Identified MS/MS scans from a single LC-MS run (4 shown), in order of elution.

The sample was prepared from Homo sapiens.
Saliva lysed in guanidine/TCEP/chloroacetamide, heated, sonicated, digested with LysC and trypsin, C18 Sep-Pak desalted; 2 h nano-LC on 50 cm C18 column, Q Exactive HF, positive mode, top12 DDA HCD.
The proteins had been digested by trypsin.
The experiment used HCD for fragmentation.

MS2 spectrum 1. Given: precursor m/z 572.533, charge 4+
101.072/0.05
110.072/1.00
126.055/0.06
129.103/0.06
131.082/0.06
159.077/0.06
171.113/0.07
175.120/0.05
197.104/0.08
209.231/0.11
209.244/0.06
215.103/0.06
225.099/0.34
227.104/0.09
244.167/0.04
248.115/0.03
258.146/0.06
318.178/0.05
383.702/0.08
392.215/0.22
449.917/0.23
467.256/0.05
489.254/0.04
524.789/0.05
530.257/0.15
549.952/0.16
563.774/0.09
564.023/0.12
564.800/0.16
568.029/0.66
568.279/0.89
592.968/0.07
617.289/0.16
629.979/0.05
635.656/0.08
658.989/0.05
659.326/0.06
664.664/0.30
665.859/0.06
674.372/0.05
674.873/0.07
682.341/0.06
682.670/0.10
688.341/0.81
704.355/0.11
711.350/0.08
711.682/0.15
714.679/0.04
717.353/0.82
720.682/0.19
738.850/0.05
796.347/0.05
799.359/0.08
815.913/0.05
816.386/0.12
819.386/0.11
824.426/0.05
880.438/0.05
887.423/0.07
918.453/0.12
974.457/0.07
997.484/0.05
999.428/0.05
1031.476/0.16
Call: HSASQEGQDTIRGHPGPSRGGR - good, 90%
Matched intensity: 66%
Precursor neutral mass: 2286.103 Da
Order not shown by the fragments: G7-D9, T10-R12, G13-H14, P15-G21
Fragment annotation:
m/z 110.072: imm. H
m/z 568.279: p-NH3^4+
m/z 717.353: y21^3+
m/z 688.341: y20^3+
m/z 568.029: p-H2O^4+
m/z 225.099: b2
m/z 664.664: y19^3+
m/z 449.917: y13^3+
m/z 392.215: y8^2+
m/z 549.952: y16^3+
m/z 635.656: y18^3+
m/z 383.702: y8-NH3^2+
m/z 197.104: a2
m/z 592.968: y17^3+
m/z 674.873: y13^2+ isotope
m/z 665.859: y13-NH3^2+
m/z 131.082: SA-CO internal
m/z 159.077: SA internal
m/z 815.913: y16-NH3^2+
m/z 101.072: imm. Q
m/z 824.426: y16^2+
m/z 674.372: y13^2+
m/z 880.438: y17-NH3^2+
m/z 175.120: y1
m/z 489.254: y10^2+

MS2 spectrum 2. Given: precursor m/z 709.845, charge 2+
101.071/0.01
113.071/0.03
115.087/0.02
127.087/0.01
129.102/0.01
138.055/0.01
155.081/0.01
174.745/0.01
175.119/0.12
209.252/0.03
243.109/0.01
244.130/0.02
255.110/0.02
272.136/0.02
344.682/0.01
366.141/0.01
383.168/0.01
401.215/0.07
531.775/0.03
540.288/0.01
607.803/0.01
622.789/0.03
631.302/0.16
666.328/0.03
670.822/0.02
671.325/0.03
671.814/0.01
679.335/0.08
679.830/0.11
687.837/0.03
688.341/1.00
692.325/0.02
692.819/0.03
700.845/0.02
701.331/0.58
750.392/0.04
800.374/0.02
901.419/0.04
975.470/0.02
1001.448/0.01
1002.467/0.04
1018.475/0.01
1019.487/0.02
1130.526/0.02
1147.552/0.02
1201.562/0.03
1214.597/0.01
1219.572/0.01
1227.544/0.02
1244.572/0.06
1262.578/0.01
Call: RN[+0.9840]QTTEMRPER - firm, 99%
Matched intensity: 40%
Precursor neutral mass: 1417.675 Da
Order not shown by the fragments: T4-E6, M7-R8, P9-E10
Fragment annotation:
m/z 701.331: p-NH3^2+
m/z 175.119: y1
m/z 401.215: y3
m/z 1244.572: b10
m/z 1002.467: y8-NH3
m/z 901.419: y7-NH3
m/z 671.325: y5-NH3
m/z 622.789: b10^2+
m/z 800.374: y6-NH3
m/z 1019.487: y8
m/z 255.110: b2-NH3
m/z 1130.526: y9-NH3
m/z 700.845: p-H2O^2+
m/z 1227.544: b10-NH3
m/z 1147.552: y9
m/z 272.136: b2
m/z 383.168: b3-NH3
m/z 101.071: imm. Q
m/z 1018.475: b8
m/z 344.682: y5^2+
m/z 540.288: y4-NH3
m/z 1001.448: b8-NH3
m/z 1262.578: y10

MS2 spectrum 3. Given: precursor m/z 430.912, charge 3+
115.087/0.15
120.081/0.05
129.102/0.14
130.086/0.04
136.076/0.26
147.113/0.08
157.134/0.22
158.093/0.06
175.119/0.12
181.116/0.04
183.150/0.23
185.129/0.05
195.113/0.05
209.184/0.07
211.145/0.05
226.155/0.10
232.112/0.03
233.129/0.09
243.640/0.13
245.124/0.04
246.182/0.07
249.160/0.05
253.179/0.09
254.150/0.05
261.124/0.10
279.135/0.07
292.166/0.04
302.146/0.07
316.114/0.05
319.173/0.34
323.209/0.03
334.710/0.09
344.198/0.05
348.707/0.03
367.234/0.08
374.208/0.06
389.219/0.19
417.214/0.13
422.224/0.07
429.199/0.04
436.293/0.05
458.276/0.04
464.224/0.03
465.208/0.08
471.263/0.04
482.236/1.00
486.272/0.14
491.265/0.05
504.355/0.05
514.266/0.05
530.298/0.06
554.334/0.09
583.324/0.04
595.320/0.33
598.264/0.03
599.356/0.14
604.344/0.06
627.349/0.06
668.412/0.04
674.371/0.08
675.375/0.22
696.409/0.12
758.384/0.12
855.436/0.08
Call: PKPIPYIYGSR - firm, 99%
Matched intensity: 52%
Precursor neutral mass: 1289.714 Da
Order not shown by the fragments: P1-K2, G9-S10
Fragment annotation:
m/z 482.236: y4
m/z 319.173: y3
m/z 595.320: y5
m/z 136.076: imm. Y
m/z 183.150: PI-CO internal
m/z 758.384: y6
m/z 696.409: b6
m/z 175.119: y1
m/z 261.124: PY internal
m/z 226.155: b2
m/z 233.129: PY-CO internal
m/z 465.208: y4-NH3
m/z 855.436: y7
m/z 302.146: y3-NH3
m/z 374.208: IPY internal
m/z 158.093: y1-NH3
m/z 211.145: PI internal
m/z 436.293: b4
m/z 668.412: a6
m/z 245.124: y2-NH3
m/z 471.263: PIPY internal
m/z 464.224: y4-H2O
m/z 348.707: b6^2+
m/z 323.209: b3

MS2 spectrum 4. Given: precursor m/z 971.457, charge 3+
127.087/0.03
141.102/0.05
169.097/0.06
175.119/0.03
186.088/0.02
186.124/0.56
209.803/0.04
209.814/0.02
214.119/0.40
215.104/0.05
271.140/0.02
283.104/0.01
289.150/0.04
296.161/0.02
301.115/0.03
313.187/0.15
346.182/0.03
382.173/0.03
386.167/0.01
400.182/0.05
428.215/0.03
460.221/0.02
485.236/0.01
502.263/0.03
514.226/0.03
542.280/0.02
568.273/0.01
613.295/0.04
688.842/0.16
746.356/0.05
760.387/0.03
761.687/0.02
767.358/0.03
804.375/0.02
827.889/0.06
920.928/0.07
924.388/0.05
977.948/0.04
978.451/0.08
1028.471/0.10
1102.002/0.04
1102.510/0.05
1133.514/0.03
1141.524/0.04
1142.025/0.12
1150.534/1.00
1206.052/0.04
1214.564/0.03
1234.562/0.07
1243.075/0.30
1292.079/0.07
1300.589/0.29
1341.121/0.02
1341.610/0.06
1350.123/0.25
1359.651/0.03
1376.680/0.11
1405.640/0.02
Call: NVVDGQPFTNWYDNGSNQVAFGRGNR - firm, 99%
Matched intensity: 89%
Precursor neutral mass: 2911.349 Da
Order not shown by the fragments: N1-V2, N14-R23, G24-N25
Fragment annotation:
m/z 1150.534: y20^2+
m/z 186.124: a2
m/z 214.119: b2
m/z 1243.075: y22^2+
m/z 1300.589: y23^2+
m/z 1350.123: y24^2+
m/z 688.842: y13^2+
m/z 313.187: b3
m/z 1142.025: y20-NH3^2+
m/z 1376.680: y13
m/z 1028.471: y18^2+
m/z 978.451: y17^2+ isotope
m/z 920.928: y16^2+
m/z 1234.562: y22-NH3^2+
m/z 1292.079: y23-NH3^2+
m/z 1341.610: y24-NH3^2+
m/z 827.889: y15^2+
m/z 215.104: VD internal
m/z 1102.510: y19^2+ isotope
m/z 400.182: VDGQ internal
m/z 746.356: y14^2+
m/z 977.948: y17^2+
m/z 613.295: b6
m/z 1141.524: y20-H2O^2+
m/z 1102.002: y19^2+
m/z 1206.052: y21-NH3^2+
m/z 428.215: b4
m/z 760.387: y7-NH3
m/z 301.115: DGQ internal
m/z 175.119: y1
m/z 1214.564: y21^2+
m/z 346.182: y3
m/z 1359.651: y13-NH3
m/z 186.088: GQ internal
m/z 542.280: y5-NH3
m/z 296.161: b3-NH3
m/z 460.221: PFTN internal
m/z 1341.121: y24-H2O^2+
m/z 485.236: b5